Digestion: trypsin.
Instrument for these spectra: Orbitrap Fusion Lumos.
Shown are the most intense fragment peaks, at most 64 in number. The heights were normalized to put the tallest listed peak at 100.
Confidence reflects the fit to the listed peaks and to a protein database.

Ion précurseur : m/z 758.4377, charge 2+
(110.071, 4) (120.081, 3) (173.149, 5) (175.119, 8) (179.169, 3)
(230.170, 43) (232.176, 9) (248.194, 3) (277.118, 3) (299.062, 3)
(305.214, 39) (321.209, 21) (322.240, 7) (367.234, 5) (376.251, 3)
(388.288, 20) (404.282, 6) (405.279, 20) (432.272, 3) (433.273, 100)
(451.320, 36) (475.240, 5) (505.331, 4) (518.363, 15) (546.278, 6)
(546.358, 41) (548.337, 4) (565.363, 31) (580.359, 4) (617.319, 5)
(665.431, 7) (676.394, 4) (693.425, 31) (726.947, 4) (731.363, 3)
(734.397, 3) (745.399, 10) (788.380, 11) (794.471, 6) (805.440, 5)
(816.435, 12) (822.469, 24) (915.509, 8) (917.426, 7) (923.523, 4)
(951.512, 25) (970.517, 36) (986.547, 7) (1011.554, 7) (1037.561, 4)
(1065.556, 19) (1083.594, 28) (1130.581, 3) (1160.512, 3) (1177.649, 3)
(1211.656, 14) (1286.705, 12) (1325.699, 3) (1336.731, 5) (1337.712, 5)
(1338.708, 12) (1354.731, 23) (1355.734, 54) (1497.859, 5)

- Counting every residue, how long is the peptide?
  Residue count: 7.

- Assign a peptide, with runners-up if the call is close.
  1. (tmtpro)-QIFEENK(tmtpro)	98%

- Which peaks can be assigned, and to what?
  433.27: b1, 546.36: b2, 305.21: whole tag, 970.52: y5, 451.32: y1, 693.43: b3, 565.36: y2, 1083.59: y6, 951.51: b5, 822.47: b4, 405.28: a1, 1065.56: b6, 518.36: a2, 665.43: a3, 794.47: a4, 805.44: b4-NH3, 923.52: a5, 548.34: y2-NH3, 676.39: b3-NH3, 1037.56: a6, 277.12: internal-FE, 120.08: imm. F

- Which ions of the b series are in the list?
  b1, b2, b3, b4, b5 and b6.

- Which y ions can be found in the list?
  y1, y2, y5 and y6.